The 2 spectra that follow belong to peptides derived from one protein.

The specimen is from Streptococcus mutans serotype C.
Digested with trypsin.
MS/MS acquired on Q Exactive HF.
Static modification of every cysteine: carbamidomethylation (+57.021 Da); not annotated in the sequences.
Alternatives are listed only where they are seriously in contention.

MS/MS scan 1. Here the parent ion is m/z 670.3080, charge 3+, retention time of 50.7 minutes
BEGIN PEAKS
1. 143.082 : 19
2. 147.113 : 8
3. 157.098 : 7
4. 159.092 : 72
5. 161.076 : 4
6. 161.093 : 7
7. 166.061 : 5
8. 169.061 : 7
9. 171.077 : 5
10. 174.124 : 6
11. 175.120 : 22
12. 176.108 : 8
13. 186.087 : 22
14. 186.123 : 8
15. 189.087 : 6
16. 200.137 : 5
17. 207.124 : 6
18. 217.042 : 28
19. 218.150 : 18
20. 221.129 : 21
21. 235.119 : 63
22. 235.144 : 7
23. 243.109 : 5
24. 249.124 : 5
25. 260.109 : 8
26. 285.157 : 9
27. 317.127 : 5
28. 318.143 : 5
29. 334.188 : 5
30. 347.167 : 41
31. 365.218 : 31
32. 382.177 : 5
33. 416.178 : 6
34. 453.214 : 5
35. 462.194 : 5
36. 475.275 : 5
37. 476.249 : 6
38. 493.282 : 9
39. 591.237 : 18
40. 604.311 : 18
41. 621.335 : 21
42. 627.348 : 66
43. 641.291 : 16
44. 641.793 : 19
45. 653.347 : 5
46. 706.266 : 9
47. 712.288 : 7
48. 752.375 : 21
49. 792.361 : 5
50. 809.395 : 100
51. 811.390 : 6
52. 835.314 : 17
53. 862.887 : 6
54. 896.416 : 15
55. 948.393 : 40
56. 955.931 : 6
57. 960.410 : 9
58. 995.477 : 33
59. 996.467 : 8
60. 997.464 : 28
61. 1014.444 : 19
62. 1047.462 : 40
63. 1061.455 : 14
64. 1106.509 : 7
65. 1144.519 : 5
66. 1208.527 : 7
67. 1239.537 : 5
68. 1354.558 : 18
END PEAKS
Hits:
#1 VGQNAGKDDEWGMQQFAK, probability 0.99
What each peak is: 147.113: y1, 157.098: b2, 159.092: immonium W, 200.137: y2-H2O, 218.150: y2, 243.109: int NAG, 285.157: b3, 317.127: int GMQ, 365.218: y3, 382.177: b4-NH3, 416.178: int GKDD, 453.214: b5-NH3, 476.249: y4-NH3, 493.282: y4, 604.311: y5-NH3, 621.335: y5, 752.375: y6, 792.361: y7-NH3, 809.395: y7, 862.887: y15²⁺, 995.477: y8, 1014.444: b10, 1106.509: y9-H2O, 1239.537: y10, 1354.558: y11

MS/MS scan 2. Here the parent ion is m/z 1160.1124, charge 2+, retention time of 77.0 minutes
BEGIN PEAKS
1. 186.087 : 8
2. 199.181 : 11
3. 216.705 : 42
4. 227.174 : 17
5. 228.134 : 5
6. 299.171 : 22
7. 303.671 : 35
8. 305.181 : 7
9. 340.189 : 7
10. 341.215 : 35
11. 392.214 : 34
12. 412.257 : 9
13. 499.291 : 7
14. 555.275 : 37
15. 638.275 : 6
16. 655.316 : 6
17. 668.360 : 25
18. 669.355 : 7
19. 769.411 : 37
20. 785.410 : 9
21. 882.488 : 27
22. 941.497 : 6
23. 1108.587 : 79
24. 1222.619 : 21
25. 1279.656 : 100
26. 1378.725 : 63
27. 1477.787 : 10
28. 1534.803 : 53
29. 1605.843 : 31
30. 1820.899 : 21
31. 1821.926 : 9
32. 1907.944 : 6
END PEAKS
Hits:
#1 IINASSQAGVVGNPELTLYSGTK, probability 0.99
What each peak is: 186.087: int NA, 199.181: a2, 227.174: b2, 228.134: int IN, 299.171: int INA, 305.181: y3, 341.215: b3, 392.214: y4, 412.257: b4, 499.291: b5, 555.275: y5, 668.360: y6, 769.411: y7, 785.410: b8, 882.488: y8, 941.497: b10, 1108.587: y10, 1222.619: y11, 1279.656: y12, 1378.725: y13, 1477.787: y14, 1534.803: y15, 1605.843: y16, 1907.944: y19

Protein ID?
diacetyl reductase [(S)-acetoin forming] (IGS65_001740, A0AAX1K4C2).

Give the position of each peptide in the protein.
IINASSQAGVVGNPELTLYSGTK (132-154), VGQNAGKDDEWGMQQFAK (195-212).

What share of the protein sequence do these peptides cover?
They cover 41 of 254 residues (16%).